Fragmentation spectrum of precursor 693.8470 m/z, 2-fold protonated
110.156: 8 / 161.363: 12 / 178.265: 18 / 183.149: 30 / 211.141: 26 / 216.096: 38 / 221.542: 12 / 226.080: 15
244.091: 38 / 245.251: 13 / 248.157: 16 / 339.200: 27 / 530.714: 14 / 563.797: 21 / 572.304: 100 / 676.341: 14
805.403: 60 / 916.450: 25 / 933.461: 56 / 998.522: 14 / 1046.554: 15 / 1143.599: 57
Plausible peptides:
#1 NEPLQTQDAAATK (confidence 90%)
Mods: none | Formula: C57H95N17O23 | Calculated mass: 1385.6787 Da | Error: +0.6 ppm | Share of listed intensity explained: 75% | Bonds covered: 5 of 12 | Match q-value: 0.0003 | Measured neutral mass: 1385.679 Da | Order not fixed by the main ion series: N1-E2, T6-A11, T12-K13
Peak identities: {"216.096": "a_2", "226.080": "b_2-H2O", "244.091": "b_2", "248.157": "y_2", "339.200": "PLQ internal", "563.797": "y_11-NH3 2+", "572.304": "y_11 2+", "805.403": "y_8", "916.450": "y_9-NH3", "933.461": "y_9", "1046.554": "y_10", "1143.599": "y_11"}

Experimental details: Experimental condition: organism: Saccharomyces cerevisiae. enzyme=trypsin. The technique used to fragment the peptides was HCD.